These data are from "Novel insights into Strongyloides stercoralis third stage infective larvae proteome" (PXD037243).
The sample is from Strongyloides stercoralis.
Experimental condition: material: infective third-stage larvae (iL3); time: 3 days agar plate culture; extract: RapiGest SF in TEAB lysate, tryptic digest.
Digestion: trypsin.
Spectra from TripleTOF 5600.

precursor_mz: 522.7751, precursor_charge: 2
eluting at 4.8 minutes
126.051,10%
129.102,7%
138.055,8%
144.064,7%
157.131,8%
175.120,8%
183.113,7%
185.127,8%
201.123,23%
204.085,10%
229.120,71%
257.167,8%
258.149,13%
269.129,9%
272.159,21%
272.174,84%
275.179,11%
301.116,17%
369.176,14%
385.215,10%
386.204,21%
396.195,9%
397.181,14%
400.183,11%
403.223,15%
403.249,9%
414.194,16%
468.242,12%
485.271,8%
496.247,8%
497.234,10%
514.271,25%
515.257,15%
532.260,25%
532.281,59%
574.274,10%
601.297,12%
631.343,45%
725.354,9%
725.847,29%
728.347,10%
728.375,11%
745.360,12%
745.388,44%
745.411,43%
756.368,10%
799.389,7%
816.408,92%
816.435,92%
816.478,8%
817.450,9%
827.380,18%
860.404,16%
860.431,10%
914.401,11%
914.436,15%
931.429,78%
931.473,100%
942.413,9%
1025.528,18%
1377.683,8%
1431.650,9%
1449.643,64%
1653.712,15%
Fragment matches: y_1-H2O at 129.102, a_2 at 201.123, b_2 at 229.120, y_2-NH3 at 258.149, a_3 at 272.159, internal DAN at 301.116, y_3-NH3 at 386.204, b_4-H2O at 396.195, internal DANV at 400.183, y_3 at 403.223, b_4 at 414.194, b_5-NH3 at 496.247, y_4-H2O at 514.271, y_4 at 532.281, y_5 at 631.343, y_6-NH3 at 728.347, y_6 at 745.388, y_7-NH3 at 799.389, y_7 at 816.408, y_8-NH3 at 914.436
Top candidate: IDANVEQQK
P(correct): 0.99
Mods: none
Formula: C43H73N13O17
Monoisotopic mass: 1043.5247 Da
Matched intensity: 37%
Backbone bonds with an ion: 5 of 8
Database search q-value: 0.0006
Protein: Major antigen (A0A0K0ES28)
Position in protein: 271-279
Order not fixed by the main ion series: I1-D2, Q7-K9